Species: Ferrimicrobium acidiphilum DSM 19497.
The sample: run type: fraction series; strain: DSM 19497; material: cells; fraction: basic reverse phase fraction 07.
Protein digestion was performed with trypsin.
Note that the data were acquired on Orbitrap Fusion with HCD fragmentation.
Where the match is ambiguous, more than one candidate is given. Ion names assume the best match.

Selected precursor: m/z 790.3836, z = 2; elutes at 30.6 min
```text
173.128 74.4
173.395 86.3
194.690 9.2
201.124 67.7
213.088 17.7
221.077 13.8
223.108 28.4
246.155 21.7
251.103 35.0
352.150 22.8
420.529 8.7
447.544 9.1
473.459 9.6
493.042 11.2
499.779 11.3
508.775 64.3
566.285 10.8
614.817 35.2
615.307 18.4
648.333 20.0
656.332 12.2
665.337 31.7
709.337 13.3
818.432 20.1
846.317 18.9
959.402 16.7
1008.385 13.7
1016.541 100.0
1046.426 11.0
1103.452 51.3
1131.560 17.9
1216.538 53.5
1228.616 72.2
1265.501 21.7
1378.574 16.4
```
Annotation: y2 = 246.16, y6 = 648.33, y8 = 818.43, y10 = 1016.54, y10++ = 508.78, y11 = 1131.56, y11++ = 566.29, y12 = 1228.62, y12++ = 614.82, y13++ = 665.34, b2 = 251.10, b3 = 352.15, y13-H2O++ = 656.33, a2 = 223.11, LS-CO internal = 173.13, LS internal = 201.12, PD internal = 213.09
Putative peptide: SYTPDPTGLSSIDAR - 0.99
PTMs: none; Molecular formula: C67H106N18O26; Mass error: +0.1 ppm; Explained intensity: 62%; Bonds covered: 7 of 14; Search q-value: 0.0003